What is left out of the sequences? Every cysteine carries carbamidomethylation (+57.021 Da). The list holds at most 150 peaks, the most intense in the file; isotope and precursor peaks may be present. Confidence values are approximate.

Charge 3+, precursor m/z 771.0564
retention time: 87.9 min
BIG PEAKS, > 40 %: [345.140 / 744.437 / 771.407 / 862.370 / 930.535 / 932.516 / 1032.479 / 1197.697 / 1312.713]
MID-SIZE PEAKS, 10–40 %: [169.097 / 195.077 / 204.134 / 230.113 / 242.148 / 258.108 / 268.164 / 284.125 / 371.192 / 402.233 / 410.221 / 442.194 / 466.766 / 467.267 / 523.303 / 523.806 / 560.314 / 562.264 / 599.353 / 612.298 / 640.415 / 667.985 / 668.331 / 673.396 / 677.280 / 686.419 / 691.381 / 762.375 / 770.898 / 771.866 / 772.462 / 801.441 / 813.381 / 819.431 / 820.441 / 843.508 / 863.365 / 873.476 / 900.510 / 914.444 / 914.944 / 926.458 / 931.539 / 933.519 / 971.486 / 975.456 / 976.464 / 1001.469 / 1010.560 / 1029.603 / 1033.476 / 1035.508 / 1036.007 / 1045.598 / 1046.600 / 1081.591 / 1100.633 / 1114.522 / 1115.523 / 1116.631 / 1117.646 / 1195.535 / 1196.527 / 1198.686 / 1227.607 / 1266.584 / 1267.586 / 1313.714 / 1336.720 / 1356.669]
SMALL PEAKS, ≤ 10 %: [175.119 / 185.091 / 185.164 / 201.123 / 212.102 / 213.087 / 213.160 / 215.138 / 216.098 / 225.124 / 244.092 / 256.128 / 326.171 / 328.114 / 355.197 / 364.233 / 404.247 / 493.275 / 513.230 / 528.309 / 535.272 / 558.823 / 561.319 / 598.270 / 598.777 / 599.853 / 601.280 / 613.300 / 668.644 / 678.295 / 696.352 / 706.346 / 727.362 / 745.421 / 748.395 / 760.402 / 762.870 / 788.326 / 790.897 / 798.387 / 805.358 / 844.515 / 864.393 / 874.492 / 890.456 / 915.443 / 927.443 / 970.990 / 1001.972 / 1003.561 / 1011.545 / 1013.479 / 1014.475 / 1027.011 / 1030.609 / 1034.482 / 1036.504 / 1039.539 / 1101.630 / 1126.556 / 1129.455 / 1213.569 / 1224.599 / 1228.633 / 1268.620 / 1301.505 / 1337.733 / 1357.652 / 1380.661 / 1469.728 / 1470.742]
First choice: LIHEPSAALLAYGIGQDCPTGK
Certainty: very high, 99%
Calculated mass: 2310.1678 Da; Cleavages seen: 14 of 21; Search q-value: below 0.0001; Neutral mass: 2310.147 Da; Order not fixed by the main ion series: L1-H3, P5-A7, Q16-D17, P19-T20, G21-K22
Matched peaks:
204.134: y(2)
212.102: int(SAA-H2O)
230.113: int(SAA)
256.128: int(PSA)
364.233: b(3)
402.233: y(4)
410.221: b(8) 2+
466.766: b(9) 2+
467.267: b(9) 2+ isotope
493.275: b(4)
523.303: b(10) 2+
523.806: b(10) 2+ isotope
558.823: b(11) 2+
562.264: y(5)
598.270: y(11) 2+
748.395: b(7)
788.326: y(7)-NH3
805.358: y(7)
819.431: b(8)
820.441: b(8) isotope
862.370: y(8)
932.516: b(9)
933.519: b(9) isotope
975.456: y(9)
976.464: y(9) isotope
1032.479: y(10)
1033.476: y(10) isotope
1034.482: y(10) 2nd isotope
1045.598: b(10)
1046.600: b(10) isotope
1116.631: b(11)
1195.535: y(11)
1266.584: y(12)
1267.586: y(12) isotope
1336.720: b(13)
1337.733: b(13) isotope
Likely interfering peptide: IQEITEQLEITTSEYEKEK [z=3] - b(2) 242.148, b(3) 371.192, y(3) 404.247, y(5) 696.352, y(8) 1013.479, y(9) 1114.522, y(10) 1227.607, y(12) 1469.728

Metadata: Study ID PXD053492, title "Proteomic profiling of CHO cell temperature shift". Organism(s): Cricetulus griseus. Sample details: strain: CHO-K1 (monoclonal antibody producing); material: cells; medium: SFM-II; treatment: temperature shift to 31 °C. Digest: trypsin. The instrument was Orbitrap Eclipse, and the fragmentation method was HCD.